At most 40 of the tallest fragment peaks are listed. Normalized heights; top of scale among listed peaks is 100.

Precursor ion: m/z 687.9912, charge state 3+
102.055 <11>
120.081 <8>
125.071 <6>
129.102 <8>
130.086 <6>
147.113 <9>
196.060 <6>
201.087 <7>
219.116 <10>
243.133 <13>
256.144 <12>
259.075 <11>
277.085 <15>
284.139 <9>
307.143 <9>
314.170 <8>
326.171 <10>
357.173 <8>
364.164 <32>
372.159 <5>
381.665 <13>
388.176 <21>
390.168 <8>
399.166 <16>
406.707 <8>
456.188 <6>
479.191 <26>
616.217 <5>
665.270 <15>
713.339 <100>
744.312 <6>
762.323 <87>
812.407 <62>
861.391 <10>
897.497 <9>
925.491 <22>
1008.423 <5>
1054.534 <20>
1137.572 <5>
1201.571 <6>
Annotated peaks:
mz,ion
147.113,y1 +K
307.143,y2 +C[+57.0215]
364.164,y3 +G
479.191,y4 +D
665.270,y5 +W
762.323,y6 +P
381.665,y6(2+)
861.391,y7 +V
1008.423,y8 +M[+15.9949]
388.176,b3 +RAC[+57.0215]
713.339,b6 +PLD
357.173,b6(2+)
812.407,b7 +V
406.707,b7(2+)
925.491,b8 +L
1054.534,b9 +E
1201.571,b10 +M[+15.9949]
129.102,y1-H2O
130.086,y1-NH3
744.312,y6-H2O
1137.572,b10-CH4SO
897.497,a8
243.133,internal LE
256.144,internal PW-CO
259.075,internal EM[+15.9949]-H2O
277.085,internal EM[+15.9949]
284.139,internal PW
326.171,internal PLD
372.159,internal LEM[+15.9949]-H2O
390.168,internal LEM[+15.9949]
399.166,internal PWD
456.188,internal PWDG
616.217,internal PWDGC[+57.0215]
102.055,immonium E
Rank 1: RAC[+57.0215]PLDVLEM[+15.9949]VPWDGC[+57.0215]K (confident, 99%)
Mass error: +1.7 ppm
Explained intensity: 93%
Cleavages seen: 12 of 16
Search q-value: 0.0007
Protein match: Photosystem I iron-sulfur center (psaC, Q31QV2)
Location: 19-35
Organism: Synechococcus elongatus
Neutral mass: 2060.952 Da
Residues the ladder does not order: R1-C3, P4-D6

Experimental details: The sample is from Synechococcus elongatus PCC 7942 = FACHB-805. The digesting enzyme was trypsin. Spectra were acquired on Q Exactive.